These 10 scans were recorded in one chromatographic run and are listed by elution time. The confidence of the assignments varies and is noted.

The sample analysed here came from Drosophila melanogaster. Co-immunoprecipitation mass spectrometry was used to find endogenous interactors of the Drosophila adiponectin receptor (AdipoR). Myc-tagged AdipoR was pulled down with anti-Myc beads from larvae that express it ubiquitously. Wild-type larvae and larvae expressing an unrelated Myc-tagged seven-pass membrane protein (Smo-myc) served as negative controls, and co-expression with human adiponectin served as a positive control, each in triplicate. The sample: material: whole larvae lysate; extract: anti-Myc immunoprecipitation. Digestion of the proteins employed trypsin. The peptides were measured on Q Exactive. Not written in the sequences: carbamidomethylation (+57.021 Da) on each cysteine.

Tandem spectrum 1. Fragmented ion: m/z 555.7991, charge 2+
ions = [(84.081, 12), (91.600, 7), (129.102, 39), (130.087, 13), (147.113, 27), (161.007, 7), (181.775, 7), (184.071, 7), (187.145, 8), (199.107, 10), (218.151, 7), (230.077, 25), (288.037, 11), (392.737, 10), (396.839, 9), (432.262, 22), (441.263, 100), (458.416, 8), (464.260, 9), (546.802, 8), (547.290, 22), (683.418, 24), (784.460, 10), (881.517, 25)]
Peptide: NDPTHKVTAK (near certain)
Order not fixed by the main ion series: N1-D2, H5-T8
Marked peaks:
ion	m/z
y8(2+)	441.263
y1-18	129.102
y1	147.113
y8	881.517
b2	230.077
y6	683.418
y8-18(2+)	432.262
precursor-17(2+)	547.290
y1-17	130.087
imm K-17	84.081
y7(2+)	392.737
y7	784.460
int PT	199.107
int PTHK	464.260
y2	218.151

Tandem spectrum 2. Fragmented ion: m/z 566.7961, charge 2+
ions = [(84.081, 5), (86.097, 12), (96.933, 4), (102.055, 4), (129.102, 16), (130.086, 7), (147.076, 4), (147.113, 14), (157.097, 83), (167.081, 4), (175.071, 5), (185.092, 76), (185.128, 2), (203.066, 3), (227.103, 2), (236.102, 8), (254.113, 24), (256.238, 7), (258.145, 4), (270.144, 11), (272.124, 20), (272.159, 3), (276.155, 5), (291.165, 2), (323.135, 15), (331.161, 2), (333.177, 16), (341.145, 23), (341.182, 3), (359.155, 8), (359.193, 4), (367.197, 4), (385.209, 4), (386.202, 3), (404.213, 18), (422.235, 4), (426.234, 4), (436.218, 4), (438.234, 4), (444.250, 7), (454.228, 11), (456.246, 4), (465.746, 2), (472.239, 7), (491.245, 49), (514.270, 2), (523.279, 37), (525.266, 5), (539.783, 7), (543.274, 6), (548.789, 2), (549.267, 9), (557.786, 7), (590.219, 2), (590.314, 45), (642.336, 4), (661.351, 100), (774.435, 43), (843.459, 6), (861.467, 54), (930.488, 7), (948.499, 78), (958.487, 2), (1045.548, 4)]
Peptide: TEQLAVQESK (likely)
Marked peaks:
ion	m/z
y6	661.351
y4	491.245
y5	590.314
y7	774.435
b3-18	341.145
y1-18	129.102
y1	147.113
imm L/I	86.097
b4-18	454.228
b3	359.155
b4	472.239
y1-17	130.086
precursor-18(2+)	557.786
b5	543.274
imm K-17	84.081
b5-18	525.266
imm E	102.055
a3	331.161

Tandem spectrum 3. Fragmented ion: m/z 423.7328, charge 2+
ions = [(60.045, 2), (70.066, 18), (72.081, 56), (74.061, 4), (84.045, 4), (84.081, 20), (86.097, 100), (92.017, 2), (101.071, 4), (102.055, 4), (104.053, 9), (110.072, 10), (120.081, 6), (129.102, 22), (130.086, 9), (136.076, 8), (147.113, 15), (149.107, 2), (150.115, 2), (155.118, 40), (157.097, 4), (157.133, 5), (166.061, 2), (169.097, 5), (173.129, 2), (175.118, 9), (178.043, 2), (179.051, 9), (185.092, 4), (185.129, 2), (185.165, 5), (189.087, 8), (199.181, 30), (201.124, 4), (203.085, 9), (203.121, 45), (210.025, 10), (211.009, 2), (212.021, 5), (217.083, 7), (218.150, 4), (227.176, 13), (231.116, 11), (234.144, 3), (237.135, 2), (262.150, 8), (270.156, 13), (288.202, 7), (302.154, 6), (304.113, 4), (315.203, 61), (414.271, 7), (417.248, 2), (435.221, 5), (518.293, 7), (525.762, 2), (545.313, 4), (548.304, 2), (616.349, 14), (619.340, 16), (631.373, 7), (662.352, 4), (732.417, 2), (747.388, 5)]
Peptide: VMAMVPAK (near certain)
Order not fixed by the main ion series: none
Marked peaks:
ion	m/z
y3	315.203
imm V	72.081
a2	203.121
y1-18	129.102
imm K-17	84.081
imm P	70.066
y1	147.113
y6	616.349
b2	231.116
y1-17	130.086
imm M	104.053
y4	414.271
b3	302.154
y7	747.388
y2	218.150
y5	545.313
y2-17	201.124

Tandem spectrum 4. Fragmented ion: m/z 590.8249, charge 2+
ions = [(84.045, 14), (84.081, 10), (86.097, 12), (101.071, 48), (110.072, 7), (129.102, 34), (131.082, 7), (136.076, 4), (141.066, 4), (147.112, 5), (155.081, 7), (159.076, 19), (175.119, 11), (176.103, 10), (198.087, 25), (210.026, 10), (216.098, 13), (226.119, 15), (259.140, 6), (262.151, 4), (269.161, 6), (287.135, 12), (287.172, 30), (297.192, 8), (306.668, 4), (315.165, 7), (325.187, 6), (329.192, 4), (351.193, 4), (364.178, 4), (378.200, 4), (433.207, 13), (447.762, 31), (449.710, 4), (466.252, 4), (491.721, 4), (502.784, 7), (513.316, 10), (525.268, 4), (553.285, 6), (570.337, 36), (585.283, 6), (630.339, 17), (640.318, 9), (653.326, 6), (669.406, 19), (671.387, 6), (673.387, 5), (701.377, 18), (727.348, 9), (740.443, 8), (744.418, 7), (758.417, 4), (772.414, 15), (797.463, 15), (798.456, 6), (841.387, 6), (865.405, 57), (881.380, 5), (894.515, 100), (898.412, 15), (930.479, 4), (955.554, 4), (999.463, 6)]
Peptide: TGQHAVGLLER (likely)
Marked peaks:
ion	m/z
y8	894.515
imm Q	101.071
y8(2+)	447.762
b2	159.076
imm E-18	84.045
imm L/I	86.097
b3	287.135
y1	175.119
a2	131.082
imm H	110.072
y9-18(2+)	502.784
a3	259.140
b2-18	141.066
Apparently also in the isolation window: RMALTGAATGNSSSHGPR [z=3] - y3 329.192, y4 466.252, y5 553.285, b6 630.339, y6 640.318, b7 701.377, y7 727.348, b8 772.414, y8 841.387, y9 898.412, b10 930.479, y10 999.463

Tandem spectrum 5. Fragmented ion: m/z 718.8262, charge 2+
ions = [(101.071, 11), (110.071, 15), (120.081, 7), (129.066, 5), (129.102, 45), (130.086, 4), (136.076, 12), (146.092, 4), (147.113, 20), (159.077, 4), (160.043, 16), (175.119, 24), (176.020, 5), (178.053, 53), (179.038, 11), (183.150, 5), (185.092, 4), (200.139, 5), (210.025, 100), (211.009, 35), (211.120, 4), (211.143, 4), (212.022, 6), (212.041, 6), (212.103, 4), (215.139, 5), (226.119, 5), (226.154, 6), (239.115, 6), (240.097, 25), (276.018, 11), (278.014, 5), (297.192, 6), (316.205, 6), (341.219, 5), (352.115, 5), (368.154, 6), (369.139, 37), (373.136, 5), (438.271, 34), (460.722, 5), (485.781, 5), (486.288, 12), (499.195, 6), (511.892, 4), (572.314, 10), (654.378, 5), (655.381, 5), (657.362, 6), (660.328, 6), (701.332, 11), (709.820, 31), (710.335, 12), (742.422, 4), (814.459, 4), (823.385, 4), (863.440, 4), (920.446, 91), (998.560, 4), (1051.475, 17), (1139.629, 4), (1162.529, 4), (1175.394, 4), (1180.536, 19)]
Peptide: QQEMPYEQVER (near certain)
Order not fixed by the main ion series: E7-E10
Marked peaks:
ion	m/z
y7	920.446
b3-17	369.139
precursor-18(2+)	709.820
b2-17	240.097
y1	175.119
y9	1180.536
y8	1051.475
imm Y	136.076
a1	101.071
y5	660.328
b3-18	368.154
b2-18	239.115
b4-18	499.195
y7(2+)	460.722
y6	823.385
y9-18	1162.529

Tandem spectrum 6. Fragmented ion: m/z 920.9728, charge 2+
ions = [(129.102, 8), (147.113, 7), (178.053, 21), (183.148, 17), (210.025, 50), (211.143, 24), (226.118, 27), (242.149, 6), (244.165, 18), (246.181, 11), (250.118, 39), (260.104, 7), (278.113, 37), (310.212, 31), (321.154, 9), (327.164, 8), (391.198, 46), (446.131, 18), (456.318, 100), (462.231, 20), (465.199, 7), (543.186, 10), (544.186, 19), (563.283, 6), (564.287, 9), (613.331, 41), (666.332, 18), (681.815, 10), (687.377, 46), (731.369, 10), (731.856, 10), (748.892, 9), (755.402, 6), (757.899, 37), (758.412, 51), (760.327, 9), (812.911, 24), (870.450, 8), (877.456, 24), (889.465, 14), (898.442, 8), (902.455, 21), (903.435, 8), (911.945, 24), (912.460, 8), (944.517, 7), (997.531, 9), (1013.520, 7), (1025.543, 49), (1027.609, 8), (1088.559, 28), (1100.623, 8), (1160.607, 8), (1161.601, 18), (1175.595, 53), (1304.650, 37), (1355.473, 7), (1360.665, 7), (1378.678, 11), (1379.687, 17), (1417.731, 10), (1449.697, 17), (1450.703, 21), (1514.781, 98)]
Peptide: TPQPLESGSSVAPSVTQR (near certain)
Order not fixed by the main ion series: P2-Q3, G8-S9, S10-V11, P13-R18
Marked peaks:
ion	m/z
y15	1514.781
y12	1175.595
y7	758.412
y6	687.377
y15(2+)	757.899
y13	1304.650
y11	1088.559
y16-18(2+)	812.911
y14	1417.731
y15-18(2+)	748.892
precursor-17(2+)	912.460
y17(2+)	870.450
b3	327.164
y9	944.517
y10-18	1013.520

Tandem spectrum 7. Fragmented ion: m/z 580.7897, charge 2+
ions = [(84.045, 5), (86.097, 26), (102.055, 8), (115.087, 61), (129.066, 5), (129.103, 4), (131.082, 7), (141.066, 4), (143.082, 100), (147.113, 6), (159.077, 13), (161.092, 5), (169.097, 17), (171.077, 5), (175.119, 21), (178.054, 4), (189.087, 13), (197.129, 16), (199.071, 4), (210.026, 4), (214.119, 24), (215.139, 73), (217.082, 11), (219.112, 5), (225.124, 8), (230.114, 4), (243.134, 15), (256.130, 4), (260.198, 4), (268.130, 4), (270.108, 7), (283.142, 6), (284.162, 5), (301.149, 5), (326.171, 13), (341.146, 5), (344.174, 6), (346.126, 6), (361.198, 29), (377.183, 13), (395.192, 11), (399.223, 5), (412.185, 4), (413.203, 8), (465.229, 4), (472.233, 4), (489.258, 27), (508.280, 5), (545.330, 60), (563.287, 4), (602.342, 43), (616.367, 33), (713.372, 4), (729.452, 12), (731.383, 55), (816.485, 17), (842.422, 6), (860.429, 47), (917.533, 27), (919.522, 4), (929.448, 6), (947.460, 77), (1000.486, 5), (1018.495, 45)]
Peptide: AAASEELQWR (near certain)
Order not fixed by the main ion series: none
Marked peaks:
ion	m/z
b2	143.082
y7	947.460
a2	115.087
y5	731.383
y6	860.429
y8	1018.495
y4	602.342
y2	361.198
y3	489.258
imm L/I	86.097
b3	214.119
y1	175.119
int SE-28	189.087
int AS	159.077
int SE	217.082
imm E	102.055
int AS-28	131.082
y2-17	344.174
y7-18	929.448
y6-18	842.422
int SEE	346.126
b4-18	283.142
y8-18	1000.486
imm E-18	84.045
b4	301.149
int SE-18	199.071
y5-18	713.372
int AS-18	141.066
y7-18(2+)	465.229
y3-17	472.233
b5-18	412.185
int AAS	230.114
Apparently also in the isolation window: EITSLAPSTIK [z=2] - y1 147.113, b2 243.134, y2 260.198, y5 545.330, y6 616.367, y7 729.452, y8 816.485, y9 917.533

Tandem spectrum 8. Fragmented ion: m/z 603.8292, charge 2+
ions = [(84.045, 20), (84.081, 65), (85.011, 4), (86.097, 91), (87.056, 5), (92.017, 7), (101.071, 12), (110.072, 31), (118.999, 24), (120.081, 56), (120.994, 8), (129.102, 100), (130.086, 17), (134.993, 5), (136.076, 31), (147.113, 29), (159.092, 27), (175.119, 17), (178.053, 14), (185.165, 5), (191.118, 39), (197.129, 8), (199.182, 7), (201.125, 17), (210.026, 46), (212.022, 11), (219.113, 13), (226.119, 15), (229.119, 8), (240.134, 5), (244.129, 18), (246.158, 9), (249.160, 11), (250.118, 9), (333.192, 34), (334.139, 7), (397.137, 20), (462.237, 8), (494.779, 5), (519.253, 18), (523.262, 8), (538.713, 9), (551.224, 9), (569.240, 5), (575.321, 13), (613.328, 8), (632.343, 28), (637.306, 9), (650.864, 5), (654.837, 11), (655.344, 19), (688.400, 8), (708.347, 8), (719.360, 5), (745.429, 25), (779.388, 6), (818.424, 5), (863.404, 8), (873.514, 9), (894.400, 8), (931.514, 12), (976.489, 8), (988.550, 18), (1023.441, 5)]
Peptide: AFDKIIGEWK (near certain)
Order not fixed by the main ion series: A1-F2
Marked peaks:
ion	m/z
y1-18	129.102
imm L/I	86.097
imm K-17	84.081
imm F	120.081
a2	191.118
y2	333.192
y1	147.113
y5	632.343
imm W	159.092
b7	745.429
imm E-18	84.045
y8	988.550
y4	519.253
y1-17	130.086
b5	575.321
b2	219.113
y7	873.514
b4	462.237
b6	688.400
b3	334.139
y8(2+)	494.779

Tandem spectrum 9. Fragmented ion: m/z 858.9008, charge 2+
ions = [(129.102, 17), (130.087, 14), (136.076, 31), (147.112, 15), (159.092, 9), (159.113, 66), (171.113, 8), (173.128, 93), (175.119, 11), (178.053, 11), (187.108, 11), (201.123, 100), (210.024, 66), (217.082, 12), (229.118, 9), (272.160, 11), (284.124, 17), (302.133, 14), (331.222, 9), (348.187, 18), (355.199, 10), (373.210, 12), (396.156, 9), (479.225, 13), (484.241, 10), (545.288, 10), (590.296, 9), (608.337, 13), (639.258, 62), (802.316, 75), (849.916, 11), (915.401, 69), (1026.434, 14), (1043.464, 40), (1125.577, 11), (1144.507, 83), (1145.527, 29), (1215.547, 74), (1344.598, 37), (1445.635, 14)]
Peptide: SLATEATQLYCMNSK (near certain)
Order not fixed by the main ion series: S1-L2, N13-S14
Marked peaks:
ion	m/z
b2	201.123
a2	173.128
y9	1144.507
y6	802.316
y10	1215.547
y7	915.401
y5	639.258
y8	1043.464
y11	1344.598
imm Y	136.076
y3	348.187
int ATE-18	284.124
y1-18	129.102
y1	147.112
y8-17	1026.434
y12	1445.635
y1-17	130.087
int ATE	302.133
y4	479.225
b4	373.210
b3	272.160
b5-18	484.241
b4-18	355.199

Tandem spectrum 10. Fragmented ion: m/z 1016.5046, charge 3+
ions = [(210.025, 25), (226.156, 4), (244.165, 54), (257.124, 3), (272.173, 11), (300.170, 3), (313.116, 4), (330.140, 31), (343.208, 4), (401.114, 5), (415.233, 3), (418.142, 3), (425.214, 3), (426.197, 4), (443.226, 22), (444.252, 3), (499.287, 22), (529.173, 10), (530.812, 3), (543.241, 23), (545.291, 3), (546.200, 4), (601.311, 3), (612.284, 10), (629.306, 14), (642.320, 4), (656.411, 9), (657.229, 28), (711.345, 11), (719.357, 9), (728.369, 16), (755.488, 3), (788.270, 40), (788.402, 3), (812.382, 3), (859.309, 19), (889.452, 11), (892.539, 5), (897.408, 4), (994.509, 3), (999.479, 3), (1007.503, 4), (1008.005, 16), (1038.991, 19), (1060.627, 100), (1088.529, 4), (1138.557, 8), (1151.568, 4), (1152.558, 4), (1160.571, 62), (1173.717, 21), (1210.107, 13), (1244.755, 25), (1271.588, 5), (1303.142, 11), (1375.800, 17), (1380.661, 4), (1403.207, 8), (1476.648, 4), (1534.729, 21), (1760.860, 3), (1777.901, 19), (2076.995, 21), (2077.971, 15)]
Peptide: SNQIWVPTGATDPATKEQQYISSSVDPK (very likely)
Order not fixed by the main ion series: S1-Q3, P7-D12, P13-K16, E17-I21, S24-D26, P27-K28
Marked peaks:
ion	m/z
y22(2+)	1160.571
y2	244.165
b3	330.140
int PTGATD	543.241
b4	443.226
y16	1777.901
b6	728.369
b5	629.306
y23(2+)	1210.107
b6-17	711.345
y16(2+)	889.452
y24(2+)	1303.142
b5-17	612.284
y7	719.357
b11-17	1138.557
y22-18(2+)	1151.568
y2-18	226.156
b4-17	426.197
b3-17	313.116
y12	1380.661
y16-17	1760.860
y5	545.291
a4	415.233
a5	601.311
b4-18	425.214